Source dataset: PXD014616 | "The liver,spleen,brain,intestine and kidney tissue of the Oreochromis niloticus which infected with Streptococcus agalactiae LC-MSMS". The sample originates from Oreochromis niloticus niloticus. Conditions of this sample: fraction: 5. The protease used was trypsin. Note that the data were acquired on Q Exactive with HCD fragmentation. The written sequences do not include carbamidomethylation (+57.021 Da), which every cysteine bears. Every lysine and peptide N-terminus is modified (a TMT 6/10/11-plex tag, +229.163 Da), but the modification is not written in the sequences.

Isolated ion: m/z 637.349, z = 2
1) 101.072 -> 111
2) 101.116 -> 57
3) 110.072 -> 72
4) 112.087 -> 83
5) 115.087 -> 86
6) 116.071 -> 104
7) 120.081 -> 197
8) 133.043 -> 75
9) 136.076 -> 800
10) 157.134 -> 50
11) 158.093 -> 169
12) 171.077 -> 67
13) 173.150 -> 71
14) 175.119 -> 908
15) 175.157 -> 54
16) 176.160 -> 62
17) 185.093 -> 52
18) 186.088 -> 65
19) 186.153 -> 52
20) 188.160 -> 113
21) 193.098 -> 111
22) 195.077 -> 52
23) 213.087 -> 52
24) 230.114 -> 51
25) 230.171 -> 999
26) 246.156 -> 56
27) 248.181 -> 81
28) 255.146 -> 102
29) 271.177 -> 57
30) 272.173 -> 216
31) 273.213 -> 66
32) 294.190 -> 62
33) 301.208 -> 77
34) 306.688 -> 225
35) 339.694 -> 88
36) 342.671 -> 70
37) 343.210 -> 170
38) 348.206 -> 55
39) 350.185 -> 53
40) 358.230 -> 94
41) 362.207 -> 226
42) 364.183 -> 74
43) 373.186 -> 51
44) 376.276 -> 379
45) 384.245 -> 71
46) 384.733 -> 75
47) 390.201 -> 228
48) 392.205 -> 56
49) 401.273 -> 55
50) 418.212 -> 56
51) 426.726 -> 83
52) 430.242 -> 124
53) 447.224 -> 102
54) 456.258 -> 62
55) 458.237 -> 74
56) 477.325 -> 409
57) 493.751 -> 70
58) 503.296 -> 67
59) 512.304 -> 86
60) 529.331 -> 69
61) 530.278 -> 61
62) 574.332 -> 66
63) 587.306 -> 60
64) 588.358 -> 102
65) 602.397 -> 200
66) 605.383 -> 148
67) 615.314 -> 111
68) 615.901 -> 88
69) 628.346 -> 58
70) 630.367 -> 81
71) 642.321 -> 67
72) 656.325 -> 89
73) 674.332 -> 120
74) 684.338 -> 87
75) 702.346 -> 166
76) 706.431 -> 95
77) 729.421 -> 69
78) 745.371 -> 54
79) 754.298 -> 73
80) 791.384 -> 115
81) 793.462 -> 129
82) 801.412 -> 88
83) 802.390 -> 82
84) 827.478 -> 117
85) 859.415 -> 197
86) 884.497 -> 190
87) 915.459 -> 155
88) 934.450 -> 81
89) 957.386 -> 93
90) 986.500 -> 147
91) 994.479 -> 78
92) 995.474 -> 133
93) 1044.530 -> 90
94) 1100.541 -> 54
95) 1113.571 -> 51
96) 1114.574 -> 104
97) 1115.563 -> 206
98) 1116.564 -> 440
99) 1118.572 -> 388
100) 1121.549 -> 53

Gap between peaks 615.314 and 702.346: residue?
The residue mass of serine (S) is 87.032, which matches the gap of 87.032.

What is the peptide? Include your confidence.
CGPASVNAIR - 0.99

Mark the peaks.
112.087 = immonium R-NH3, 133.043 = immonium C(cam), 158.093 = y1-NH3, 175.119 = y1, 230.171 = tag ion, 271.177 = y2-NH3, 362.207 = a1, 390.201 = b1, 447.224 = b2, 456.258 = y4-NH3, 615.314 = b4, 628.346 = parent-H2O^2, 684.338 = b5-H2O, 702.346 = b5, 801.412 = b6, 827.478 = y8, 884.497 = y9, 915.459 = b7, 986.500 = b8

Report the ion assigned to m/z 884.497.
m/z 884.497 is identified as y9, representing the last 9 residues (GPASVNAIR), charge 1+.

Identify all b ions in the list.
b1, b2, b4, b5, b6, b7 and b8.

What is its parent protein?
Protein-glutamine gamma-glutamyltransferase K (TGM1, A0A669CDL6), residues 467 to 476.